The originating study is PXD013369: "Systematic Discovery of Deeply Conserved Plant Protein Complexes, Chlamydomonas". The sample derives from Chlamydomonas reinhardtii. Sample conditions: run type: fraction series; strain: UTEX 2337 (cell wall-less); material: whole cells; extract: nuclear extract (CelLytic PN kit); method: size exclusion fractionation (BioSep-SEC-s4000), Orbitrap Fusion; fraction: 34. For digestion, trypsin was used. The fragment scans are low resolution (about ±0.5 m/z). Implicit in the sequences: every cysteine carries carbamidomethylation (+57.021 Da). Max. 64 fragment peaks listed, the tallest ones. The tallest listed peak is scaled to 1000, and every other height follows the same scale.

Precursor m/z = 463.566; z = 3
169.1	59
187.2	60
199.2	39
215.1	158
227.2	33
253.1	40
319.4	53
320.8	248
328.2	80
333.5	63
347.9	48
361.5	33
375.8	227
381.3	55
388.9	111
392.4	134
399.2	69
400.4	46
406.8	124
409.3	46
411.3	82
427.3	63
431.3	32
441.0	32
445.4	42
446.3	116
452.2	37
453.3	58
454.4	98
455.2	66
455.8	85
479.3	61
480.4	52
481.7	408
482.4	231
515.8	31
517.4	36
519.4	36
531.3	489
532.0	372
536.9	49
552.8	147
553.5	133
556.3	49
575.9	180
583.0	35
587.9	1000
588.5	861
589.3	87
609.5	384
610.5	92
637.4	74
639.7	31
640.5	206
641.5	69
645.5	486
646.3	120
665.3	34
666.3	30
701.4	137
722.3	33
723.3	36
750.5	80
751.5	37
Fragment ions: {"y6^2+": 388.9, "y7^2+": 446.3, "y8^2+": 481.7, "y9^2+": 531.3, "y10^2+": 587.9, "y10^3+": 392.4, "y11^2+": 645.5, "b2": 215.1, "b3": 328.2, "b4": 427.3, "b4-H2O": 409.3, "a2": 187.2}
Proposed peptides:
1. VDIVADWSDGRR - firm
Mods: none; Monoisotopic mass: 1387.6844 Da; Share of listed intensity explained: 37%; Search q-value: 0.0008; Precursor neutral mass: 1387.676 Da; Stretches of unproven order: W7-R12